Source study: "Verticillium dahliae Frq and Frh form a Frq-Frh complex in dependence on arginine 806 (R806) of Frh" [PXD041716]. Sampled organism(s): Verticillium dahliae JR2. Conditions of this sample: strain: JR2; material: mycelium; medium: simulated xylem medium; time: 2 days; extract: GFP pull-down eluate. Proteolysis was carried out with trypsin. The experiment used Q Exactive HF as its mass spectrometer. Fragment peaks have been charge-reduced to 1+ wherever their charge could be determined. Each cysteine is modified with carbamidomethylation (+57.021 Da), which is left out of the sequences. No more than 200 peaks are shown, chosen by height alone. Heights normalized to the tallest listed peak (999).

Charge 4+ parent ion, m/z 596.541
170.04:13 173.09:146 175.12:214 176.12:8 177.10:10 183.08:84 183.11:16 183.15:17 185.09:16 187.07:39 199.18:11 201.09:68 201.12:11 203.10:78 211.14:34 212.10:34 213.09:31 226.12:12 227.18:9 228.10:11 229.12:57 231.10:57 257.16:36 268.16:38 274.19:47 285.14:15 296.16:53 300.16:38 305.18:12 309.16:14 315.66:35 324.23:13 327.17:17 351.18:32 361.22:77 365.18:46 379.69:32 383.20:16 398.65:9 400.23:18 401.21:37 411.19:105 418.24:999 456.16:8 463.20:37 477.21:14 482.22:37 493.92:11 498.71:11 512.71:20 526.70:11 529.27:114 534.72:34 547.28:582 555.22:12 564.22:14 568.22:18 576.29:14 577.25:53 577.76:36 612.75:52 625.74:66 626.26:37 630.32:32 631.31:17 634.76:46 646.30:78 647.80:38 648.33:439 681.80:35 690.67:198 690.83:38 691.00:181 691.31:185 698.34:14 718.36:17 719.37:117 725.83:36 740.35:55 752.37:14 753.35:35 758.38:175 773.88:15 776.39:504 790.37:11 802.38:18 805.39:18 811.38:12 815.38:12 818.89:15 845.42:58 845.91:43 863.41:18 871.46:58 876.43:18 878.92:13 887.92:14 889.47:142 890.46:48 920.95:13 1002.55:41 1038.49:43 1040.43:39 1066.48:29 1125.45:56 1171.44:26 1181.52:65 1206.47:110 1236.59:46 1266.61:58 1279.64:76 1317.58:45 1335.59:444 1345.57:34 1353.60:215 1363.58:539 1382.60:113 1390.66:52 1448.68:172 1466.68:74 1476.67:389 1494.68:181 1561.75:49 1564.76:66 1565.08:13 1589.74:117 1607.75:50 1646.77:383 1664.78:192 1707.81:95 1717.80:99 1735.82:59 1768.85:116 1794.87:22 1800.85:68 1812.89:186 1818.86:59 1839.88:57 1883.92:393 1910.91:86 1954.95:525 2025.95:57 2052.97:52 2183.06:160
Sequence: EALDAAGFEQTPIILGATEGSVR plus a calcium ion in place of two protons (+37.947 Da), site not determined
Reliability: fairly high, 90%
From protein: Dihydrodipicolinate synthase (BJF96_g6072, A0A2J8C0U8) | Organism: Verticillium dahliae
Annotation: 173.09 -> a2 | 175.12 -> y1 | 176.12 -> y1 isotope | 183.08 -> b2-H2O | 183.15 -> internal PI-CO | 187.07 -> internal DA | 199.18 -> internal II-CO | 201.09 -> b2 | 201.12 -> internal LD-CO | 203.10 -> internal TE-CO | 211.14 -> internal PI | 213.09 -> internal TE-H2O | 227.18 -> internal II | 229.12 -> internal LD | 231.10 -> internal TE | 257.16 -> y2-NH3 | 274.19 -> y2 | 296.16 -> b3-H2O | 300.16 -> internal ALD | 309.16 -> internal QTP-H2O | 315.66 -> y6-H2O++ | 324.23 -> internal PII | 327.17 -> internal QTP | 351.18 -> y7-H2O++ | 361.22 -> y3 | 379.69 -> y8-H2O++ | 400.23 -> y4-H2O | 401.21 -> y4-NH3 | 411.19 -> b4-H2O | 418.24 -> y4 | 482.22 -> b5-H2O | 529.27 -> y5-H2O | 547.28 -> y5 | 630.32 -> y6-H2O | 631.31 -> y6-NH3 | 648.33 -> y6 | 719.37 -> y7 | 758.38 -> y8-H2O | 776.39 -> y8 | 871.46 -> y9-H2O | 889.47 -> y9 | 1002.55 -> y10 | 1363.58 -> b13-H2O | 1466.68 -> a14 | 1476.67 -> b14-H2O | 1494.68 -> b14 | 1589.74 -> b15-H2O | 1607.75 -> b15 | 1646.77 -> b16-H2O | 1664.78 -> b16 | 1707.81 -> a17 | 1717.80 -> b17-H2O | 1735.82 -> b17 | 1794.87 -> y17-H2O | 1812.89 -> y17 | 1818.86 -> b18-H2O | 1883.92 -> y18 | 1954.95 -> y19 | 2052.97 -> y20-NH3 | 2183.06 -> y21